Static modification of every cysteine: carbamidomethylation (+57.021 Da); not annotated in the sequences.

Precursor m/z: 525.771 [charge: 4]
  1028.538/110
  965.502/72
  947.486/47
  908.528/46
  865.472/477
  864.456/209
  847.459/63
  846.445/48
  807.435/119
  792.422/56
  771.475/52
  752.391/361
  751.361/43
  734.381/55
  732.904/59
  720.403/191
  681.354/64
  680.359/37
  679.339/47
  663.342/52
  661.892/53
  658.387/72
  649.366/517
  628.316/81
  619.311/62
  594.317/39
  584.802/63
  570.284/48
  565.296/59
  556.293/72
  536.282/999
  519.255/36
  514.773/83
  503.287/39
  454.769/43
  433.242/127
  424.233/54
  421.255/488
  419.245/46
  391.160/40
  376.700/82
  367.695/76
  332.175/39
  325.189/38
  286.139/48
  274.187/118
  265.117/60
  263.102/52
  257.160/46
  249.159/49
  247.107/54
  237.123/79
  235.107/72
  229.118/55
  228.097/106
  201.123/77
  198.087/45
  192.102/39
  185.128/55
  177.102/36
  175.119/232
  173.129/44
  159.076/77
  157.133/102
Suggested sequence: (carb)-M(ox)KPLDGSALYTGSALDFVR
Probability correct: 90%
Runners-up: none
Modifications: carbamylation on the N-terminus and oxidation on M1 | Molecular formula: C92H146N24O30S | Monoisotopic mass: 2099.0357 Da | Intensity explained: 56% | Cleavages seen: 9 of 18 | Protein: Collagen alpha-3(VI) chain (COL6A3, P12111) | Taxon: Homo sapiens | Observed mass: 2099.055 Da | Order not shown by the fragments: M1-Y10
Assignments:
  1028.538/110 [?]
  965.502/72 [y9+]
  947.486/47 [y9-H2O+]
  908.528/46 [?]
  865.472/477 [?]
  864.456/209 [y8+]
  847.459/63 [?]
  846.445/48 [y8-H2O+]
  807.435/119 [y7+]
  792.422/56 [?]
  771.475/52 [?]
  752.391/361 [?]
  751.361/43 [?]
  734.381/55 [?]
  732.904/59 [?]
  720.403/191 [y6+]
  681.354/64 [?]
  680.359/37 [?]
  679.339/47 [?]
  663.342/52 [?]
  661.892/53 [?]
  658.387/72 [?]
  649.366/517 [y5+]
  628.316/81 [?]
  619.311/62 [?]
  594.317/39 [?]
  584.802/63 [?]
  570.284/48 [?]
  565.296/59 [?]
  556.293/72 [?]
  536.282/999 [y4+]
  519.255/36 [y4-NH3+]
  514.773/83 [?]
  503.287/39 [?]
  454.769/43 [?]
  433.242/127 [?]
  424.233/54 [?]
  421.255/488 [y3+]
  419.245/46 [?]
  391.160/40 [?]
  376.700/82 [?]
  367.695/76 [?]
  332.175/39 [?]
  325.189/38 [y5++]
  286.139/48 [internal LDG]
  274.187/118 [y2+]
  265.117/60 [internal YT]
  263.102/52 [internal DF]
  257.160/46 [y2-NH3+]
  249.159/49 [?]
  247.107/54 [internal YT-H2O]
  237.123/79 [internal YT-CO]
  235.107/72 [internal DF-CO]
  229.118/55 [internal LD]
  228.097/106 [?]
  201.123/77 [internal LD-CO]
  198.087/45 [?]
  192.102/39 [?]
  185.128/55 [internal AL]
  177.102/36 [?]
  175.119/232 [y1+]
  173.129/44 [?]
  159.076/77 [internal SA]
  157.133/102 [internal AL-CO]

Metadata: Derived from Homo sapiens. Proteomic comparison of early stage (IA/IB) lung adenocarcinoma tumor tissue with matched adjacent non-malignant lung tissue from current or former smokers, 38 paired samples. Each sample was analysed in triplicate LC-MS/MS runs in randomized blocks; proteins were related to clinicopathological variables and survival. Sample details: material: lung tissue; clinical group: adjacent non-malignant lung tissue; method: nanoLC-MS/MS, Q Exactive Plus, data-dependent, label-free. Proteolysis was carried out with trypsin. Fragmentation was done with HCD.